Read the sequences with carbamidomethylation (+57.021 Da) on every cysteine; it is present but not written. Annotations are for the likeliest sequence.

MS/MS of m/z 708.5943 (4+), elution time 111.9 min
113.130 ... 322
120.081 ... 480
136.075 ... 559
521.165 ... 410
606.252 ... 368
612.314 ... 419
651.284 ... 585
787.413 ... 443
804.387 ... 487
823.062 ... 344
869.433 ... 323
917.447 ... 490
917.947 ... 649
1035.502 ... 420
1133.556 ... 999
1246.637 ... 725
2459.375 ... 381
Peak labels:
m/z 1133.556: y9
m/z 1246.637: y10
m/z 917.947: y15^2 M+1
m/z 651.284: b5
m/z 917.447: y15^2
m/z 804.387: y13^2
m/z 120.081: immonium F
m/z 787.413: y6
m/z 521.165: b4-17
Best candidate: QFM(ox)DIFSLPEM(ox)TLLSCVNEHFLK
Est. probability: 90%
Other candidates: none
Modifications: oxidation on M3 and oxidation on M11; Formula: C127H195N29O38S3; Share of listed intensity explained: 63%; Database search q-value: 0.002; Source protein: 5'-nucleotidase domain containing 3 (Nt5dc3, D3ZAI6); Location: 212-234

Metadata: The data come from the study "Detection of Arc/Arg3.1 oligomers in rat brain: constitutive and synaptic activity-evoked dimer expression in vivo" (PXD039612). The sample derives from Rattus norvegicus. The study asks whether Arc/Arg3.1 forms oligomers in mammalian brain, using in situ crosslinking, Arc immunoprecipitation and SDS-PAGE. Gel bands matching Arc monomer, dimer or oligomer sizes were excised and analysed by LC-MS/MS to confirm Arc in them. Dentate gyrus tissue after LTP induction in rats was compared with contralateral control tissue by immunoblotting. DSG-crosslinked tissue lysates immunoprecipitated (anti-Arc antibody or nanobody), SDS-PAGE, Coomassie-stained bands excised, in-gel trypsin digest; nanoLC C18 with Exploris 480, FAIMS (CV -45/-65 V), DDA. Peptides were generated by digestion with trypsin. For these measurements the instrument was Orbitrap Exploris 480 and fragmentation was done by HCD.